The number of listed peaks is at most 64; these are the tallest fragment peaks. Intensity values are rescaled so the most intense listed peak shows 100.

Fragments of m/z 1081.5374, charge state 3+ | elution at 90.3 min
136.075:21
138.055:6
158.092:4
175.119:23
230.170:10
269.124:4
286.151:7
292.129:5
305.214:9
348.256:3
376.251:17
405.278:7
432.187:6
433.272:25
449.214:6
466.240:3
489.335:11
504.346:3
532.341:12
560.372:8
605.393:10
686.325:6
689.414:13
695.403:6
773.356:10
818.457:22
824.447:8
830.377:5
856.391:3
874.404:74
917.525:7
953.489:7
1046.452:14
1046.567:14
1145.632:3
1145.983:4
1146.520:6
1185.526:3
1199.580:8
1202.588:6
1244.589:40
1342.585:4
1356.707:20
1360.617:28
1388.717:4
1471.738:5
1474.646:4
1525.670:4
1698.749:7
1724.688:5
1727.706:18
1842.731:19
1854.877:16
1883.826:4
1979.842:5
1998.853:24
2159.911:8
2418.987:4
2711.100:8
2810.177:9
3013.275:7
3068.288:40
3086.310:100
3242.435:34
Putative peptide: [TMTpro]-ALAEEVEVQDGPNDDGEMFMRPGK[TMTpro] (confidence 0.99)
Elemental formula: C126[13C]14H222N32[15N]4O47S2
Error: +0.7 ppm
Bonds covered: 12 of 23
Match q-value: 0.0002
Protein: Cytochrome c1, heme protein, mitochondrial (Cyc1, Q9D0M3)
Explained peaks:
- 605.393: y3
- 1356.707: y9
- 1471.738: y10
- 1854.877: y14
- 376.251: b1
- 489.335: b2
- 560.372: b3
- 689.414: b4
- 818.457: b5
- 917.525: b6
- 1046.567: b7
- 1145.632: b8
- 1388.717: b10
- 348.256: a1
- 305.214: whole tag

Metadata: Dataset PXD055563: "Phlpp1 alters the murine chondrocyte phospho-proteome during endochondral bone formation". Organism: Mus musculus. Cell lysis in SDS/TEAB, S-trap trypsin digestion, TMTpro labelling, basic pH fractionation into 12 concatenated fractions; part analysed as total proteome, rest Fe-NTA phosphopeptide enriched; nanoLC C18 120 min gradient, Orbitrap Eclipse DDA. Sample conditions: material: chondrocytes; extract: total protein (unenriched); fraction: 05. The protease used was trypsin.